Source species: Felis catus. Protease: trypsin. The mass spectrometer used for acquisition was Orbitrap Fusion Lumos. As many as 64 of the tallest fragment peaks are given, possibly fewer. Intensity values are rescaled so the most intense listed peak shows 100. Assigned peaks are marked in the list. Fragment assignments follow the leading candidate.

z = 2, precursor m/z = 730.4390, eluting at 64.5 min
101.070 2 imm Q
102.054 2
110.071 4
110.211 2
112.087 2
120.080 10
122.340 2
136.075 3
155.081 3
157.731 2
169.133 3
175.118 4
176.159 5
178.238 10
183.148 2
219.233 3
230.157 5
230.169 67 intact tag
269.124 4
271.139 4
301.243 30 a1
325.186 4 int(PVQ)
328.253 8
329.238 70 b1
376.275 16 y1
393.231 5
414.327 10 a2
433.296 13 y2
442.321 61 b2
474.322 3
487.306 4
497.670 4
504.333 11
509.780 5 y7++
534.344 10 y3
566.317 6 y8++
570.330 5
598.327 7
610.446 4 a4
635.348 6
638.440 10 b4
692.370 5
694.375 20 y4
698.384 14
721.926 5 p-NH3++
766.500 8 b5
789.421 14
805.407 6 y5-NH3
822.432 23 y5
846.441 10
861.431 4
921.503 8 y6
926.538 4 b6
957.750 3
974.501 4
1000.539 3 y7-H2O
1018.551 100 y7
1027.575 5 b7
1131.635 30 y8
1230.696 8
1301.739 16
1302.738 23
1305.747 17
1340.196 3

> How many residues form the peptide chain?
Residue count: 9.

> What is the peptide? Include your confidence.
[+229.1629]-VLPVQC[+57.0215]TGK[+229.1629] 99%

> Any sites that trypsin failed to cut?
Missed sites: 0.

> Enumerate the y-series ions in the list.
y1, y2, y3, y4, y5, y6, y7 and y8.

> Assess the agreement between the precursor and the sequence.
The calculated m/z comes out at 730.4390, for an error of 0.0 ppm.

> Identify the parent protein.
Sodium/potassium-transporting ATPase subunit beta (ATP1B1, A0ABI7W9M3), residues 208 to 216.